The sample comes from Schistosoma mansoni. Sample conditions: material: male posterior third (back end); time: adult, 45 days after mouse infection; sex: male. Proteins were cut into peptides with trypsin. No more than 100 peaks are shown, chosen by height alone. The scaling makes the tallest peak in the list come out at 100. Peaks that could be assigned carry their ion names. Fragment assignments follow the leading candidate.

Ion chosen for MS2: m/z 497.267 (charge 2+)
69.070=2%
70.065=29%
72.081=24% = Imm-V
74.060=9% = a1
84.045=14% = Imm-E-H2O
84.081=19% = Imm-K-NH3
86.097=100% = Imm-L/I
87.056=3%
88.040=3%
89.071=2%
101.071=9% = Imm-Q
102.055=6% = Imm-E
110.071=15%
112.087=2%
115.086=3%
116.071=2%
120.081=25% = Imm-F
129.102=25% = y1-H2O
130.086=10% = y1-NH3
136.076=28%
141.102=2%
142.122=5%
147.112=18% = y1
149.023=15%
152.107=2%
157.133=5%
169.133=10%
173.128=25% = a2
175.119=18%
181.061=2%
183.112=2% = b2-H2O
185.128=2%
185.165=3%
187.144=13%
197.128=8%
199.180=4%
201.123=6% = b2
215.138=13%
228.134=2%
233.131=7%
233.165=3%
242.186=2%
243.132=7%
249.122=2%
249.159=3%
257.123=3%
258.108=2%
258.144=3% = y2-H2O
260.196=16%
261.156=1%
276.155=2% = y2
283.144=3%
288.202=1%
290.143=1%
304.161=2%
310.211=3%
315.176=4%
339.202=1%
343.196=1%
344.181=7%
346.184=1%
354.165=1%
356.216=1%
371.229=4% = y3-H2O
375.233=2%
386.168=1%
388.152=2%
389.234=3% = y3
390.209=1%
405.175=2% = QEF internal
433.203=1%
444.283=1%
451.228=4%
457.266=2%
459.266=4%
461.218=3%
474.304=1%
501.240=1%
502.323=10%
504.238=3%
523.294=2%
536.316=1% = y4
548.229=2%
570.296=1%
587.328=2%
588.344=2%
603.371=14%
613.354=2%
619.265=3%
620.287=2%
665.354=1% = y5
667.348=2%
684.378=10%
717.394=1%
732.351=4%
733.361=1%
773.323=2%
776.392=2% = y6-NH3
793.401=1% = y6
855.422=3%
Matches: {"TVQEFLEK": "confident, 99%"}
Share of listed intensity explained: 47%; Protein match: PDZ domain-containing protein (A0A3Q0KKX8); Residues: 351-358; Residues whose order the peaks leave open: T1-V2